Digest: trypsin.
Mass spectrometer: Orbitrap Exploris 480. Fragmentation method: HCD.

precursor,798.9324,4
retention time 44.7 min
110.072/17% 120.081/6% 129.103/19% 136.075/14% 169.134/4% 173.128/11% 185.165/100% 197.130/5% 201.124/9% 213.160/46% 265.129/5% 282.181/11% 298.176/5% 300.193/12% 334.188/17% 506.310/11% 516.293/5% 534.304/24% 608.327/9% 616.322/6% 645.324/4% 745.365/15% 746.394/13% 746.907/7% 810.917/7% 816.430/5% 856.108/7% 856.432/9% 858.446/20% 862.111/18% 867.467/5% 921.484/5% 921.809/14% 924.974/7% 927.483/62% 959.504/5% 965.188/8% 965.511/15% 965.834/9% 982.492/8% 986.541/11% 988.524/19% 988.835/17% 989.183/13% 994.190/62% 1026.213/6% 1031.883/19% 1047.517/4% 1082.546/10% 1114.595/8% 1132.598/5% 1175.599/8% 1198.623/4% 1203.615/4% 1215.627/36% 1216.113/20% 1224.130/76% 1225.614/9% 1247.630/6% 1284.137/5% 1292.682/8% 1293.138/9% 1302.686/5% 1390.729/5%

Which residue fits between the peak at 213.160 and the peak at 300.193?
Observed difference: 87.033. Matching residue: serine (S). Residue mass: 87.032.

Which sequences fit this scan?
VLSLPVHPSVSLDDIEYITQKIENRGGVN
Certainty: secure

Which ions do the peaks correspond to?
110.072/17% [imm. H] 120.081/6% [?] 129.103/19% [?] 136.075/14% [imm. Y] 169.134/4% [internal PV-CO] 173.128/11% [internal LS-CO] 185.165/100% [a2] 197.130/5% [internal PV] 201.124/9% [internal LS] 213.160/46% [b2] 265.129/5% [?] 282.181/11% [b3-H2O] 298.176/5% [internal SLP] 300.193/12% [b3] 334.188/17% [internal PVH] 506.310/11% [b10-H2O 2+] 516.293/5% [?] 534.304/24% [?] 608.327/9% [y11 2+] 616.322/6% [y6] 645.324/4% [?] 745.365/15% [y7] 746.394/13% [y13 2+] 746.907/7% [?] 810.917/7% [y14 2+] 816.430/5% [y22 3+] 856.108/7% [?] 856.432/9% [?] 858.446/20% [y8] 862.111/18% [y23 3+] 867.467/5% [y15 2+] 921.484/5% [?] 921.809/14% [?] 924.974/7% [y16 2+] 927.483/62% [y25 3+] 959.504/5% [?] 965.188/8% [y26 3+] 965.511/15% [?] 965.834/9% [?] 982.492/8% [y17 2+] 986.541/11% [y9] 988.524/19% [?] 988.835/17% [?] 989.183/13% [?] 994.190/62% [y27 3+] 1026.213/6% [?] 1031.883/19% [y28 3+] 1047.517/4% [?] 1082.546/10% [y19 2+] 1114.595/8% [y10] 1132.598/5% [?] 1175.599/8% [y21 2+] 1198.623/4% [y11-NH3] 1203.615/4% [?] 1215.627/36% [y11] 1216.113/20% [?] 1224.130/76% [y22 2+] 1225.614/9% [?] 1247.630/6% [?] 1284.137/5% [y23-NH3 2+] 1292.682/8% [?] 1293.138/9% [?] 1302.686/5% [?] 1390.729/5% [y25 2+]